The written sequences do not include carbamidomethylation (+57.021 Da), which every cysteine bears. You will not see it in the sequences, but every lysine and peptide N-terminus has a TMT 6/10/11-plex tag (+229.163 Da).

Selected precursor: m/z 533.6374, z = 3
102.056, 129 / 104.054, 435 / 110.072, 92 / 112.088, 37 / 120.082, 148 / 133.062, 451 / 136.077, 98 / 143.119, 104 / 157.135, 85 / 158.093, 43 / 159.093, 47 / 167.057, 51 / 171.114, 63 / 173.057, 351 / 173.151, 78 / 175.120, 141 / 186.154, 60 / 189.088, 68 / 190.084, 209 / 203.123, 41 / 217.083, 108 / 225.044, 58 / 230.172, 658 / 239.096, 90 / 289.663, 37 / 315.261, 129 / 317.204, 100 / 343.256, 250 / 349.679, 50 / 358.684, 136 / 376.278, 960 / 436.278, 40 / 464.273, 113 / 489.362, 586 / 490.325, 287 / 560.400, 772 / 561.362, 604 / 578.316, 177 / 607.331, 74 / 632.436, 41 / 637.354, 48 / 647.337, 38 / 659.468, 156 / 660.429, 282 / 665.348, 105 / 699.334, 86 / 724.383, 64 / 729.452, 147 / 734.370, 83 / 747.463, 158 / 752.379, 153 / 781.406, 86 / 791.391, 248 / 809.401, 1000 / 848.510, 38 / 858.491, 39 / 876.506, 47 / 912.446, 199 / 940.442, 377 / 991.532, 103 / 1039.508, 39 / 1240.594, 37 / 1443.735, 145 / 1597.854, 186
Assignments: 104.054 -> M immonium | 120.082 -> F immonium | 143.119 -> int. VA-28 | 171.114 -> int. VA | 230.172 -> whole tag | 317.204 -> b1 | 376.278 -> y1 | 436.278 -> a2 | 464.273 -> b2 | 489.362 -> y2 | 560.400 -> y3 | 578.316 -> b3 | 637.354 -> a4 | 647.337 -> b4-18 | 659.468 -> y4 | 665.348 -> b4 | 724.383 -> a5 | 734.370 -> b5-18 | 752.379 -> b5 | 781.406 -> a6 | 791.391 -> b6-18 | 809.401 -> b6 | 912.446 -> a7 | 940.442 -> b7 | 1039.508 -> b8
Putative peptide: SFNSSGMVAIK
Posterior probability: 0.99
PTMs: only the fixed ones
Elemental formula: C65[13C]8H121N15[15N]2O20S
Calculated monoisotopic mass: 1597.8904 Da
Mass error: +0.0 ppm
Explained intensity: 57%
Source protein: Cell division protein FtsA (ftsA, Q0K6M8)
Residues: 89-99
Residues the ladder does not order: none

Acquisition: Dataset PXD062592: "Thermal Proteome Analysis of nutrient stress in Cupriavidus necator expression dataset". Biological source: Cupriavidus necator H16. Recorded for this sample: strain: H16; material: cells. Protein cleavage by trypsin. Instrument = Q Exactive. Multiply charged fragments may be listed at their singly charged m/z, since the data were charge-deconvoluted.